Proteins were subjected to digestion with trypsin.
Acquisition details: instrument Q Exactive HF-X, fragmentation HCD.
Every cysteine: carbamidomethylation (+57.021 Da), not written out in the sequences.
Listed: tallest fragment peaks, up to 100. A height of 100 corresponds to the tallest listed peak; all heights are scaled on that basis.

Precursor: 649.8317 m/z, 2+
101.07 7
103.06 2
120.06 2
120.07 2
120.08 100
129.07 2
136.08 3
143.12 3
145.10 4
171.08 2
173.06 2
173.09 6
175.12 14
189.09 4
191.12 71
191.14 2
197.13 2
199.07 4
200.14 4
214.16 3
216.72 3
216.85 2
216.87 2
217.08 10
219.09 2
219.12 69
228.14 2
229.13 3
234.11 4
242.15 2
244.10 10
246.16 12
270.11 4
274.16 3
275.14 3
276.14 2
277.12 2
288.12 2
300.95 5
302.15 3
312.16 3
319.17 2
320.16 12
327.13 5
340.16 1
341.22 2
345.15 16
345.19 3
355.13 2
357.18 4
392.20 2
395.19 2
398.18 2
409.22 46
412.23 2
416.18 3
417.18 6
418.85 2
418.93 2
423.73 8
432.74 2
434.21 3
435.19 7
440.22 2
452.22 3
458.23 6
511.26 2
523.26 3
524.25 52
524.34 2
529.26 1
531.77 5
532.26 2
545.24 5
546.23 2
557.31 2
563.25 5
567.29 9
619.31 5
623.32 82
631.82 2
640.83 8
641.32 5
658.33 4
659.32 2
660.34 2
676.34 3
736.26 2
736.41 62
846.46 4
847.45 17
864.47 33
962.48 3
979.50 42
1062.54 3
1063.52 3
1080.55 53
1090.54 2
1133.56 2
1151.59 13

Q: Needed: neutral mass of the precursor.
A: The neutral mass is 1297.649 Da, from (m/z − 1.00728) × 2.

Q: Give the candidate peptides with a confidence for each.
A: FATDQLVDYAR, probability 99%

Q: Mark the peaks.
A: 120.08 [imm(F)], 623.32 [y5], 191.12 [a2], 219.12 [b2], 736.41 [y6], 1080.55 [y9], 524.25 [y4], 409.22 [y3], 979.50 [y8], 864.47 [y7], 847.45 [y7-NH3], 345.15 [internal TDQ], 175.12 [y1], 1151.59 [y10], 320.16 [b3], 246.16 [y2], 217.08 [internal TD], 244.10 [internal DQ], 567.29 [y10-H2O^2], 423.73 [y7-H2O^2], 640.83 [p-H2O^2], 435.19 [b4], 101.07 [imm(Q)], 173.09 [internal AT], 417.18 [b4-H2O], 458.23 [internal TDQL], 531.77 [y9-H2O^2], 563.25 [b5], 641.32 [p-NH3^2], 327.13 [internal TDQ-H2O], 545.24 [b5-H2O], 357.18 [internal DQL], 270.11 [internal ATD-H2O], 145.10 [internal AT-CO], 189.09 [internal TD-CO], 199.07 [internal TD-H2O], 846.46 [y7-H2O], 658.33 [b6-H2O], 302.15 [b3-H2O], 1062.54 [y9-H2O], 312.16 [y5^2], 416.18 [internal ATDQ], 229.13 [y2-NH3], 676.34 [b6], 136.08 [imm(Y)], 962.48 [y8-NH3], 1063.52 [y9-NH3], 214.16 [internal QL-CO], 546.23 [b5-NH3], 532.26 [y9-NH3^2], 242.15 [internal QL], 288.12 [internal ATD], 392.20 [y3-NH3], 341.22 [internal QLV], 432.74 [y7^2]

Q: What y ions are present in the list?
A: y1, y2, y3, y4, y5, y6, y7, y8, y9 and y10.

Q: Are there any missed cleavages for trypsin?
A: No.